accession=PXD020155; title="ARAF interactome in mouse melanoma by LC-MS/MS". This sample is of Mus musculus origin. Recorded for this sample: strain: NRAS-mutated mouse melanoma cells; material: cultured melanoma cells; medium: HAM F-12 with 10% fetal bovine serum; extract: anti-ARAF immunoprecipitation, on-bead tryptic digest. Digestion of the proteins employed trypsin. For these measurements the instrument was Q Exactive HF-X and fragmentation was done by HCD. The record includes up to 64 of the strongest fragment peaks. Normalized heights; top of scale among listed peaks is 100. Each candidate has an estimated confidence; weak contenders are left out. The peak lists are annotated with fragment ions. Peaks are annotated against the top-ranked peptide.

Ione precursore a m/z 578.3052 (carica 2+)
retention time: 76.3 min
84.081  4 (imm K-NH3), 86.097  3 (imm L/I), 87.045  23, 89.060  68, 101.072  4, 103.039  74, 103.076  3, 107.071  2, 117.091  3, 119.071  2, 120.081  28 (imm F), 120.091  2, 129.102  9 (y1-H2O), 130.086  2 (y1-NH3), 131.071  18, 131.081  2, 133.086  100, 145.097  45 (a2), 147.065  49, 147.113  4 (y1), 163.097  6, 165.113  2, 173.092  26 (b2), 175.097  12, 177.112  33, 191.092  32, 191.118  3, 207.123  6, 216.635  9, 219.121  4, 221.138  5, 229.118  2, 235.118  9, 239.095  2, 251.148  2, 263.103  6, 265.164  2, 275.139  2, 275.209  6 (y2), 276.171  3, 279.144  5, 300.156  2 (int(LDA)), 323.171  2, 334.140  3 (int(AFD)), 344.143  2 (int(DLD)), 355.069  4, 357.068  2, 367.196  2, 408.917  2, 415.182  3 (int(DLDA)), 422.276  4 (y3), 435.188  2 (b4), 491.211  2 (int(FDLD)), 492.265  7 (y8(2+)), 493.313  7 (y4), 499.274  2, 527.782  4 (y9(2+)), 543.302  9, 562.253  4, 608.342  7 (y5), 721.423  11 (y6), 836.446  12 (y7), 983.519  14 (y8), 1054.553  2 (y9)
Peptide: TAFDLDAFKK, firm, 99%
Modified residues: none; Calculated monoisotopic mass: 1154.5972 Da; Precursor mass error: -1.1 ppm; Matched intensity: 29%; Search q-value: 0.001; Organism: Mus musculus; Order not fixed by the main ion series: none